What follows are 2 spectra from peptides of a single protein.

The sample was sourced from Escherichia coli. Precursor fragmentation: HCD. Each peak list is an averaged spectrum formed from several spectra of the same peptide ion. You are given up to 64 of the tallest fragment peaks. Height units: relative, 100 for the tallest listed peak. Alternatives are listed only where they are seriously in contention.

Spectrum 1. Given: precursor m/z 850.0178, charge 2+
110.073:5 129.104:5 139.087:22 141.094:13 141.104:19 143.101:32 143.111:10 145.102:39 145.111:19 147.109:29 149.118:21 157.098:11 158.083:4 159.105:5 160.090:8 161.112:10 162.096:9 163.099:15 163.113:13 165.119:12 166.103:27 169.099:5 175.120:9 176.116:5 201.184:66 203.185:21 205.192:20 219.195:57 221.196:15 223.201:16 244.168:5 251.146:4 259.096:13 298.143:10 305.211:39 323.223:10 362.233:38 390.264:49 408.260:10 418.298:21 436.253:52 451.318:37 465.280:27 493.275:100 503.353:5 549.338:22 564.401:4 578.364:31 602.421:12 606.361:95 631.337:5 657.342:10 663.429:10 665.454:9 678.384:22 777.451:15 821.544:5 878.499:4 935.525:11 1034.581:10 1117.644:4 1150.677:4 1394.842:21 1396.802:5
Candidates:
1. [iTRAQ8plex]-MIEVTGVTLK[iTRAQ8plex] (prob. 99%)
Annotated peaks: 305.211 -> intact tag, 408.260 -> a1, 436.253 -> b1, 451.318 -> y1, 549.338 -> b2, 564.401 -> y2, 665.454 -> y3, 678.384 -> b3, 777.451 -> b4, 821.544 -> y5, 878.499 -> b5, 935.525 -> b6, 1034.581 -> b7, 1117.644 -> b8-H2O, 1150.677 -> y8

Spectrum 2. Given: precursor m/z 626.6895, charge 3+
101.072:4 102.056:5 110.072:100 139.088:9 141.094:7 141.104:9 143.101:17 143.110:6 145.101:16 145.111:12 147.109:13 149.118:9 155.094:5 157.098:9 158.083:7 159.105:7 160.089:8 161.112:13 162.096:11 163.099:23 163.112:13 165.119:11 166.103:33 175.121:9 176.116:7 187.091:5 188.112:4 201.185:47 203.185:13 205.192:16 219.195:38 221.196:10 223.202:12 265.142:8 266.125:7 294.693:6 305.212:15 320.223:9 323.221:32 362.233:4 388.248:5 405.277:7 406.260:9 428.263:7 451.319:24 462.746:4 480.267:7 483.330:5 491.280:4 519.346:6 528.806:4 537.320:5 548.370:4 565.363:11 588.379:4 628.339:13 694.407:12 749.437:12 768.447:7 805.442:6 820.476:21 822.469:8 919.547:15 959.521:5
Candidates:
1. [iTRAQ8plex]-TITEAVHQEGGK[iTRAQ8plex] (prob. 99%)
Annotated peaks: 101.072 -> imm Q, 102.056 -> imm E, 110.072 -> imm H, 305.212 -> intact tag, 406.260 -> b1, 451.319 -> y1, 480.267 -> y6++, 519.346 -> b2, 528.806 -> b7++, 565.363 -> y3, 694.407 -> y4, 749.437 -> b4, 805.442 -> y5-NH3, 820.476 -> b5, 822.469 -> y5, 919.547 -> b6, 959.521 -> y6

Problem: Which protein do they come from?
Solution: 2,4-dienoyl-CoA reductase [(2E)-enoyl-CoA-producing] (fadH, P42593).

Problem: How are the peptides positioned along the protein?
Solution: TITEAVHQEGGK (86-97), MIEVTGVTLK (435-444).

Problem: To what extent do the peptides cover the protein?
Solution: Coverage: 22 of 672 residues, 3%.